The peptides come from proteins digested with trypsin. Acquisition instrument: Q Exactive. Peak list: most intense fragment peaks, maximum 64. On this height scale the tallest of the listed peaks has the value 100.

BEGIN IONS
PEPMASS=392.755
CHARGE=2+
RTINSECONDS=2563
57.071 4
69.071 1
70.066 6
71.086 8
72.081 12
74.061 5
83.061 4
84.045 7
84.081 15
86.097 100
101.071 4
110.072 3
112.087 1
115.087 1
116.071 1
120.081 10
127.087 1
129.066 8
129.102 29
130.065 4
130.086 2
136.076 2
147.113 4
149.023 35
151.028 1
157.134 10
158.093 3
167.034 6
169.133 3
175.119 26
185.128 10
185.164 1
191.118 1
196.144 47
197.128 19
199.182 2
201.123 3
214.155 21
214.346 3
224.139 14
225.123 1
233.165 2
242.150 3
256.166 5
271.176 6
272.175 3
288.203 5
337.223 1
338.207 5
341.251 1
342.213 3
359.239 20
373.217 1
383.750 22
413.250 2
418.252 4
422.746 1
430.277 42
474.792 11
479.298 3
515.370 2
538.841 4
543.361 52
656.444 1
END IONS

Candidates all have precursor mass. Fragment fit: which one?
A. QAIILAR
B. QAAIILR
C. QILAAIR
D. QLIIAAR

The answer is C. How many b and y ions does each candidate match? 3 for A, 3 for B, 7 for C and 5 for D.

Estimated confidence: 99%
Matched peaks: Q-NH3 immonium 84.045 | L/I immonium 86.097 | a1 101.071 | R-NH3 immonium 112.087 | int. LA-CO 157.134 | y1-NH3 158.093 | y1 175.119 | int. LA 185.128 | a2 214.155 | b2-H2O 224.139 | b2-NH3 225.123 | b2 242.150 | int. LAA 256.166 | y2-NH3 271.176 | y2 288.203 | b3-H2O 337.223 | b3-NH3 338.207 | y3-NH3 342.213 | y3 359.239 | p-H2O++ 383.750 | y4-NH3 413.250 | y4 430.277 | b5-H2O 479.298 | y5 543.361 | y6 656.444